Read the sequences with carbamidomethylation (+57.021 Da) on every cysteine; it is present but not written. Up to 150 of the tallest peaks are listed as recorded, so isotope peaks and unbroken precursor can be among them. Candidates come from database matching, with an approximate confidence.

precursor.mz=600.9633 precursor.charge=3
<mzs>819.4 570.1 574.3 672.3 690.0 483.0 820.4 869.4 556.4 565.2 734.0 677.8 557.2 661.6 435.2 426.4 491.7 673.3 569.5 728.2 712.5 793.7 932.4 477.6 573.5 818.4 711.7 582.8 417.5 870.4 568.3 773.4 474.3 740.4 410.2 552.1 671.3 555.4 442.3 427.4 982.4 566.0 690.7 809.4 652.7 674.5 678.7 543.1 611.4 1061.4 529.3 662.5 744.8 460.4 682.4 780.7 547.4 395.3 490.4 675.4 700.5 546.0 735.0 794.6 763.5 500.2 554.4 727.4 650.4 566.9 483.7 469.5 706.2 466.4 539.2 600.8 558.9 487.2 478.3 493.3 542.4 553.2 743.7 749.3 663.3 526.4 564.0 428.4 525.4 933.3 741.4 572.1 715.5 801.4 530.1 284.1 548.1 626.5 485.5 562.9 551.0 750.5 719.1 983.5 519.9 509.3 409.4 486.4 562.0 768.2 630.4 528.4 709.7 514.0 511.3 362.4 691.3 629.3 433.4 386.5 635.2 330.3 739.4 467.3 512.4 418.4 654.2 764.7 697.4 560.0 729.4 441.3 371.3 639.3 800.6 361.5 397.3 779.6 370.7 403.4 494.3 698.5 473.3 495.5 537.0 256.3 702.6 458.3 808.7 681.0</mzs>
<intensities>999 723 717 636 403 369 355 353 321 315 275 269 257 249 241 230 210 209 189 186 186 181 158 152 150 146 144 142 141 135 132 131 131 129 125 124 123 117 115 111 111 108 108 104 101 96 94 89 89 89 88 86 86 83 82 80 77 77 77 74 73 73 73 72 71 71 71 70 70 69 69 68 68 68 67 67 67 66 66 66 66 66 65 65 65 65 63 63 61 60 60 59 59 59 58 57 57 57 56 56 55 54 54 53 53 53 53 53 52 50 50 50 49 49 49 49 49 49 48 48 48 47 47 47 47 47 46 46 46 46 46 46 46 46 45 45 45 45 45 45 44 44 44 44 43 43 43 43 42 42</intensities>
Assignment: M[Oxidation]K[Label:13C(6)15N(2)]LNTQEIFDDWAR[Label:13C(6)15N(4)]
Posterior probability: 0.99
PTMs: oxidation on M1, a heavy SILAC label on K2 and a heavy SILAC label on R14
Calculated monoisotopic mass: 1799.8631 Da
Bond coverage: 9 of 13
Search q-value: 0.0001
Species: Homo sapiens
Measured neutral mass: 1799.868 Da
Residues whose order the peaks leave open: M1-K2, L3-N4, T5-Q6, A13-R14
Annotated peaks:
y6 819.4
y5 672.3
y6 isotope 820.4
b7 869.4
b9-H2O++ 556.4
b9++ 565.2
y4 557.2
b7++ 435.2
b7-H2O++ 426.4
b8++ 491.7
y5 isotope 673.3
y7 932.4
b7 isotope 870.4
b12++ 773.4
b6 740.4
y6++ 410.2
b11-H2O++ 671.3
y3 442.3
b8 982.4
y8 1061.4
y7 isotope 933.3
b6 isotope 741.4
b2 284.1
b8 isotope 983.5
b4 511.3

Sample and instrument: Source species: Homo sapiens. Sample conditions: strain: RPE-1; material: cell lysate; extract: GFP nanotrap immunoprecipitation; silac channels: GFP (light), GFP-SNX3 (medium), GFP-SNX12 (heavy). Enzyme: trypsin. The peptide ions were fragmented by CID; the mass spectrometer was LTQ Orbitrap Velos. Fragment tolerance: 0.5 m/z.